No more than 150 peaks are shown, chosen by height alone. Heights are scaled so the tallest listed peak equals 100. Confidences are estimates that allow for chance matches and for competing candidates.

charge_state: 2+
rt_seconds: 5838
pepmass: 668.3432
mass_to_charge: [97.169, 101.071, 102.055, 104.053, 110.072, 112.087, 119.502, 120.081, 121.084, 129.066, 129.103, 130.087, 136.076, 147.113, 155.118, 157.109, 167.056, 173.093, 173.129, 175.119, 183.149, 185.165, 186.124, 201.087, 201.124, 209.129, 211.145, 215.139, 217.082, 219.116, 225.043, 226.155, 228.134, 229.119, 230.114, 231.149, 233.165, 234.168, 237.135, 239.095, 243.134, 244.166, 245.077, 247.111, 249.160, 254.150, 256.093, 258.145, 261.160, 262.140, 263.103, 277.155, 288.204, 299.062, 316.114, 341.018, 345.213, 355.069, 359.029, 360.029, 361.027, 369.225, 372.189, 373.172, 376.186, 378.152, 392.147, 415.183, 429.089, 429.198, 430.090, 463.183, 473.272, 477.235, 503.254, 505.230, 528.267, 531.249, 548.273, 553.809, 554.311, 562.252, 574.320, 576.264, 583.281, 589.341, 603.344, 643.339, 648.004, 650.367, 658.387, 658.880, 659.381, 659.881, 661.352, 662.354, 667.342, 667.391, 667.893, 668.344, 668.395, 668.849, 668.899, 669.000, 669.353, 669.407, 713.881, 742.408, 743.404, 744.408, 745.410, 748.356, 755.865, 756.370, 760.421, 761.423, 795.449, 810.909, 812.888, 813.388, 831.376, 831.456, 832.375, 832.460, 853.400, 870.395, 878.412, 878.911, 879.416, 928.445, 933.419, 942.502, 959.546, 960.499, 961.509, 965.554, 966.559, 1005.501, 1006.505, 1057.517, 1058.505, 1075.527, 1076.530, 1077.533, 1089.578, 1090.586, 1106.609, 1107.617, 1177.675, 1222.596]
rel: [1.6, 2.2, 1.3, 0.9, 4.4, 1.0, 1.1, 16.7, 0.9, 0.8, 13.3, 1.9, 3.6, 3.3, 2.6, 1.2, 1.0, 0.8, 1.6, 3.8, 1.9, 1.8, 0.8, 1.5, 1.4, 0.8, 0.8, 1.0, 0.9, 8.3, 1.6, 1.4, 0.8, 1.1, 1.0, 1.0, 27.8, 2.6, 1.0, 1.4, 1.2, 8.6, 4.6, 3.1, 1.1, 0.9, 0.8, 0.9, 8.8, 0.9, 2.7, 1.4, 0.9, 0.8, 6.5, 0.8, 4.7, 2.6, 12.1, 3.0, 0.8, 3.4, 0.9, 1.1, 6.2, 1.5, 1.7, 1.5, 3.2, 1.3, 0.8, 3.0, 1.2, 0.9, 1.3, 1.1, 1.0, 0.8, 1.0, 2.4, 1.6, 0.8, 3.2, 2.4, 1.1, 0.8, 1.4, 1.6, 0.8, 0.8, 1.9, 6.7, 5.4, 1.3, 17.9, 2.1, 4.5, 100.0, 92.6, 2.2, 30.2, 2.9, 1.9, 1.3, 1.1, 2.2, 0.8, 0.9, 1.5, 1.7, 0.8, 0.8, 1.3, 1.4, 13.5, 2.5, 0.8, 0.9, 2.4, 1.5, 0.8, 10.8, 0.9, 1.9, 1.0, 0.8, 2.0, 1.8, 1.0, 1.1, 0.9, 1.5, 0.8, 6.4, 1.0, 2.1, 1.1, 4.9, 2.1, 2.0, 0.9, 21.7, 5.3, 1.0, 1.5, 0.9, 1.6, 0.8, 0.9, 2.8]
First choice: LFDEAVSTQTPK 99%
Molecular formula: C59H94N14O21
Calculated mass: 1334.6718 Da
Share of listed intensity explained: 37%
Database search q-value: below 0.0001
Protein: WASH complex subunit 2 (FAM21, A1ZBW7)
Protein positions: 324-335
Protein's organism: Drosophila melanogaster
Order not shown by the fragments: none
Annotated peaks: a2 233.17; y10 1075.53; y6 661.35; immonium F 120.08; y7 760.42; y1-18 129.10; y8 831.46; b2 261.16; y2 244.17; int(DEA) 316.11; y9 960.50; b3 376.19; y10 M+1 1076.53; y3 345.21; int(DE) 245.08; y1 147.11; y5 574.32; int(FDEA) 463.18; p^2 M+1 668.85; y11 1222.60; int(FD) 263.10; a2 M+1 234.17; y7 M+1 761.42; b5 576.26; immonium Q 101.07; p^2 668.34; y6 M+1 662.35; y10-18 1057.52; y1-17 130.09; y8 M+1 832.46; int(FDE) 392.15; y6-18 643.34; int(DEAV) 415.18; int(EA) 201.09; y2-18 226.16; immonium E 102.06; y4 473.27; b4 505.23; p^2 M+2 669.35; a5 548.27; y9 M+1 961.51; int(TQ) 230.11; y10 M+2 1077.53; immonium F M+1 121.08; y7-18 742.41; y10-17 1058.51; a4 477.24; int(AVS) 258.15; int(DE-28) 217.08; int(EA-28) 173.09

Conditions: Sampled organism(s): Drosophila melanogaster. Experimental condition: strain: S2R+; material: cells; genotype: control knockdown (lacZ dsRNA). Protein digestion was performed with trypsin. Acquisition details: instrument Q Exactive Plus, fragmentation HCD.